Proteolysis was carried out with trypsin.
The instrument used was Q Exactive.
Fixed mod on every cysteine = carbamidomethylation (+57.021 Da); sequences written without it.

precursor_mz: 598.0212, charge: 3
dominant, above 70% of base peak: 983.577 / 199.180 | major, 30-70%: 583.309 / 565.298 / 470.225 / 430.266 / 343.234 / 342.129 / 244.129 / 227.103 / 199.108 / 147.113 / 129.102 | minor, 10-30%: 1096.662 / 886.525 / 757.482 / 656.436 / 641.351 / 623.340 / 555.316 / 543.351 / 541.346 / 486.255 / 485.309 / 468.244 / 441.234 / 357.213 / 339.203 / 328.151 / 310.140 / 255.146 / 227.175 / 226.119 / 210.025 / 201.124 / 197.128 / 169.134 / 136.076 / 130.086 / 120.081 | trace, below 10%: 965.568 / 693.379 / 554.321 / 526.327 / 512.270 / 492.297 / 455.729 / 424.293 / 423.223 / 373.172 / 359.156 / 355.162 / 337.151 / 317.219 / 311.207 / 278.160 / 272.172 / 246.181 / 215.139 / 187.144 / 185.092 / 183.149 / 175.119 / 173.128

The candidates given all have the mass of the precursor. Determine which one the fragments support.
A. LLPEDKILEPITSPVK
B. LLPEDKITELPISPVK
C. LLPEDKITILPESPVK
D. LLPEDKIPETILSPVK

Selected: D, LLPEDKIPETILSPVK. The number of matched b and y ions is 8 for A, 9 for B, 8 for C and 12 for D.

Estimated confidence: 99%
Fragment annotation: 147.113 [y1], 246.181 [y2], 343.234 [y3], 430.266 [y4], 543.351 [y5], 656.436 [y6], 757.482 [y7], 886.525 [y8], 983.577 [y9], 492.297 [y9++], 1096.662 [y10], 227.175 [b2], 129.102 [y1-H2O], 130.086 [y1-NH3], 526.327 [y5-NH3], 965.568 [y9-H2O], 199.180 [a2], 310.140 [internal PET-H2O], 328.151 [internal PET], 342.129 [internal PED], 355.162 [internal EDK-H2O], 357.213 [internal DKI], 373.172 [internal EDK], 441.234 [internal IPET], 470.225 [internal PEDK], 486.255 [internal EDKI], 554.321 [internal PETIL], 583.309 [internal PEDKI], 641.351 [internal PETILS]